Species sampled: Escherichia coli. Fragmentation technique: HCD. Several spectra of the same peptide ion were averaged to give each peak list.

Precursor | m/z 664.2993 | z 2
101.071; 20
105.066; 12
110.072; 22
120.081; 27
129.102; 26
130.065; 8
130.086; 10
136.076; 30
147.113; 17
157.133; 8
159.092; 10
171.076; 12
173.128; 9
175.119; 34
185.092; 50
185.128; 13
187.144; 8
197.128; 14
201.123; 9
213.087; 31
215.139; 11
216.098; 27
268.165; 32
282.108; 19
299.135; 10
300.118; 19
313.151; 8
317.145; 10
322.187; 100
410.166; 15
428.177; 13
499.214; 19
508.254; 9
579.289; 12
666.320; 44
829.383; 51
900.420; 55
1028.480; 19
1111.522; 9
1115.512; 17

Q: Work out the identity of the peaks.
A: 175.119 [y1]; 322.187 [y2]; 508.254 [y4]; 579.289 [y5]; 666.320 [y6]; 829.383 [y7]; 900.420 [y8]; 1028.480 [y9]; 1115.512 [y10]; 213.087 [b2]; 300.118 [b3]; 428.177 [b4]; 499.214 [b5]; 282.108 [b3-H2O]; 410.166 [b4-H2O]; 185.092 [a2]; 216.098 [int(SQ)]; 313.151 [int(PSQ)]; 101.071 [imm. Q]; 120.081 [imm. F]; 136.076 [imm. Y]

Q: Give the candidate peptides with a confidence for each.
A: DPSQAYSAADFR 0.99

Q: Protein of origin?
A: tRNA dimethylallyltransferase (miaA, P16384), residues 74 to 85.

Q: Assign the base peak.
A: The ion observed at m/z 322.187 is y2. It represents the last 2 residues (FR), charge 1+.